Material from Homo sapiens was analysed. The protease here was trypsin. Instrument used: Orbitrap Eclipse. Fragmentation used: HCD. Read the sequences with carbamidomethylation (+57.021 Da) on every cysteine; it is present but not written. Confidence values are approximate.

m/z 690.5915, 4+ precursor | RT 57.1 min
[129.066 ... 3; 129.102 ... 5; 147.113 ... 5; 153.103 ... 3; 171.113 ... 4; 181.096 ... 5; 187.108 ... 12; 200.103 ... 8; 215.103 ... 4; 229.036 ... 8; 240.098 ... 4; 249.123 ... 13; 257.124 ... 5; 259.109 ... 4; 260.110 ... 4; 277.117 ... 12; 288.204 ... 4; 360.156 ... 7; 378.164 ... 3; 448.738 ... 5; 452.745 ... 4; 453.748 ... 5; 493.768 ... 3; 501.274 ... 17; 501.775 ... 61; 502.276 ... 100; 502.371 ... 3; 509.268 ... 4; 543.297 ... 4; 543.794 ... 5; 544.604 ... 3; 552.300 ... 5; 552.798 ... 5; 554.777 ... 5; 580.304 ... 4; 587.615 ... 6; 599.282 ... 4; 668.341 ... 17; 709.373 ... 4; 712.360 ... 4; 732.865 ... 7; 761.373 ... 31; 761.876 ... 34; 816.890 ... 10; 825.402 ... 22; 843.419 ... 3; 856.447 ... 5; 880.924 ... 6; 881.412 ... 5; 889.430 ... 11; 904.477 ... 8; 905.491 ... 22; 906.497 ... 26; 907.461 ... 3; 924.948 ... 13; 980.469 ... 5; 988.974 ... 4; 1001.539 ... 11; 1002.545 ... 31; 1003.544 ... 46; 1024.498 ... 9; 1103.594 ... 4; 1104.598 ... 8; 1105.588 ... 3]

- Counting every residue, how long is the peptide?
  25 residues in total.

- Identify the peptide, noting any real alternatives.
  #1 DVQQQIAQAQQGEGGLPDRGHEELR - very high, 99%

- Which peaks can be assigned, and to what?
  * 187.11 = a(2)+
* 215.10 = b(2)+
* 288.20 = y(2)+
* 448.74 = y(7)++
* 554.78 = y(9)++
* 599.28 = b(5)+
* 668.34 = y(12)++
* 712.36 = b(6)+
* 732.87 = y(13)++
* 761.37 = y(14)++
* 761.88 = y(14)++ 13C
* 816.89 = y(15)-NH3++
* 825.40 = y(15)++
* 880.92 = y(16)-NH3++
* 889.43 = y(16)++
* 924.95 = y(17)++
* 980.47 = y(18)-NH3++
* 988.97 = y(18)++
* 1024.50 = y(19)++

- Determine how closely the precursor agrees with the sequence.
  The m/z calculates to 690.5918, so the error is -0.5 ppm.

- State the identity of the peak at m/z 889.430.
  m/z 889.430 is labelled y(16)++, which refers to the last 16 residues (QQGEGGLPDRGHEELR), charge 2+.